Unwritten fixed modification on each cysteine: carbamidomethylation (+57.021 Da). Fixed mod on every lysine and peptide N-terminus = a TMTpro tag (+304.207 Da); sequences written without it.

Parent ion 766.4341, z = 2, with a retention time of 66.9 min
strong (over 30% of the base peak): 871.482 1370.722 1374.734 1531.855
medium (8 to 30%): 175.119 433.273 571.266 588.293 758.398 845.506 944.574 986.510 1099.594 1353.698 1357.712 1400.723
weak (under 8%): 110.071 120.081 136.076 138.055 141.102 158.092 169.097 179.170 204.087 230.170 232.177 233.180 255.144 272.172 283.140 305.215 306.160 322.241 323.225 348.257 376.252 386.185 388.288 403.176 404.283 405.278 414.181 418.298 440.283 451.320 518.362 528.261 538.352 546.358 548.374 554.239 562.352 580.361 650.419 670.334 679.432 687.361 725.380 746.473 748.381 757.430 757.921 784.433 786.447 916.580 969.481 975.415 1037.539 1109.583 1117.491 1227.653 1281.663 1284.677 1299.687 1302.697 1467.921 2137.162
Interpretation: QIDIAVPANMR
Assignment confidence: secure, 99%
PTMs: only the fixed ones
Monoisotopic mass: 1530.8513 Da
Precursor error: +1.5 ppm
Explained intensity: 49%
From protein: Persulfide dioxygenase ETHE1, mitochondrial (Ethe1, A6J903)
Observed mass: 1530.854 Da
Order not shown by the fragments: P7-N9
Peaks accounted for: 175.12 -> y1, 306.16 -> y2, 588.29 -> y5, 687.36 -> y6, 758.40 -> y7, 871.48 -> y8, 986.51 -> y9, 1099.59 -> y10, 433.27 -> b1, 546.36 -> b2, 845.51 -> b5, 944.57 -> b6, 158.09 -> y1-17, 403.18 -> y3-17, 571.27 -> y5-17, 670.33 -> y6-17, 969.48 -> y9-17, 405.28 -> a1, 518.36 -> a2, 916.58 -> a6, 757.43 -> parent-18(2+), 757.92 -> parent-17(2+), 1531.86 -> parent, 283.14 -> internal PAN, 414.18 -> internal PANM, 305.22 -> intact tag

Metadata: The sample analysed here came from Rattus norvegicus. The proteins were cleaved with trypsin. Analysis was carried out on Q Exactive HF.